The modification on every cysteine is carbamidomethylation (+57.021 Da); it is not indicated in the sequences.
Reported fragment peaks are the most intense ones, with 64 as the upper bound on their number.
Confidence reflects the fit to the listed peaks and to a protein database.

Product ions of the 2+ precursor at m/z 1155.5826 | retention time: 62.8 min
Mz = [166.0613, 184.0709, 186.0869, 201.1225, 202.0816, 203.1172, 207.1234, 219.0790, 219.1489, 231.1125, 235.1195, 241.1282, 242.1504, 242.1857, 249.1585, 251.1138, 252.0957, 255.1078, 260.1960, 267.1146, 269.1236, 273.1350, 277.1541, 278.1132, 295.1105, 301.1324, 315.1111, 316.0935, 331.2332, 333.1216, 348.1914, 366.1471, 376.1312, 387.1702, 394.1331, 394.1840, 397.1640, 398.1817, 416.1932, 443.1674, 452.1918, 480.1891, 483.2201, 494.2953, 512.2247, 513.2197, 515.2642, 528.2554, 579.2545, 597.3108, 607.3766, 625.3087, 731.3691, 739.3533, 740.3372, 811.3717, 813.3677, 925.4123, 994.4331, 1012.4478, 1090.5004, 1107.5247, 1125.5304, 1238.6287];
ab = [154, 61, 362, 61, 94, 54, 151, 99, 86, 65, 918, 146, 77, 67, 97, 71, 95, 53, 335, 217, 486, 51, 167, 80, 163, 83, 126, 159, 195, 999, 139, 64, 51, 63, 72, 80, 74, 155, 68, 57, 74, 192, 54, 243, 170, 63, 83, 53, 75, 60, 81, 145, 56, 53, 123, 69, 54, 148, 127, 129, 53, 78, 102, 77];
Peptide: NAM[Oxidation]FVPHYN[Deamidated]LNANSIIYALK (25%) or NAM[Oxidation]FVPHYN[Deamidated]LNANSILYALK (25%) or NAM[Oxidation]FVPHYNLN[Deamidated]ANSIIYALK (20%) or NAM[Oxidation]FVPHYNLNAN[Deamidated]SIIYALK (15%) or anything else (15%)
What each peak is, taking the likeliest candidate:
  260.1960 y2
  331.2332 y3
  494.2953 y4
  607.3766 y5
  186.0869 b2
  333.1216 b3
  480.1891 b4
  579.2545 b5
  813.3677 b7
  242.1857 y2-H2O
  269.1236 b3-CH4SO
  315.1111 b3-H2O
  316.0935 b3-NH3
  416.1932 b4-CH4SO
  452.1918 a4
  348.1914 int IYA
  366.1471 int AM[Oxidation]F
  398.1817 int PHY
  740.3372 int PHYN[Deamidated]LN

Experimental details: Enzymatic digestion was performed using trypsin. MS2 fragmentation method: HCD.